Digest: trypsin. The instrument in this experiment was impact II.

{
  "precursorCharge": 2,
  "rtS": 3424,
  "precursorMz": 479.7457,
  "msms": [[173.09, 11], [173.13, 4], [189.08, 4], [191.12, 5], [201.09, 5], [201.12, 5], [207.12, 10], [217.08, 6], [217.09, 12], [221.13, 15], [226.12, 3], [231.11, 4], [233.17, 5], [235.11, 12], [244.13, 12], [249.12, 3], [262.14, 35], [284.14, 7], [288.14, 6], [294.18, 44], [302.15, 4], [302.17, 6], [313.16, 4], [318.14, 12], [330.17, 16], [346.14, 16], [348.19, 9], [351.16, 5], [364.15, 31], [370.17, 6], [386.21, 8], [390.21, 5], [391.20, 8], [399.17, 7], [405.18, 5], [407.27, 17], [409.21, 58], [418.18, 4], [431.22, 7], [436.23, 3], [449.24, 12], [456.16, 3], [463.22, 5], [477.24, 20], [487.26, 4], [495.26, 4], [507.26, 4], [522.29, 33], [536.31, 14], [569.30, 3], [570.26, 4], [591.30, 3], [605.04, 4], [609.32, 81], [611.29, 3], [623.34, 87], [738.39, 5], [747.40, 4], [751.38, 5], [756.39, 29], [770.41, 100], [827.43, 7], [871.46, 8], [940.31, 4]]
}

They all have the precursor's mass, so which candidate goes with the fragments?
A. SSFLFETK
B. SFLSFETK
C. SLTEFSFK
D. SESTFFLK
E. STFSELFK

E, peptide STFSELFK. Matched fragment ions of the b and y series: 2 for A, 4 for B, 5 for C, 3 for D and 8 for E.

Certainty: almost certain, 99%
Fragment matches: 770.41 y6; 623.34 y5; 294.18 y2; 364.15 internal FSE; 477.24 internal FSEL; 407.27 y3; 346.14 internal FSE-H2O; 536.31 y4; 318.14 b3-H2O; 871.46 y7; 405.18 b4-H2O; 189.08 b2; 436.23 y7 2+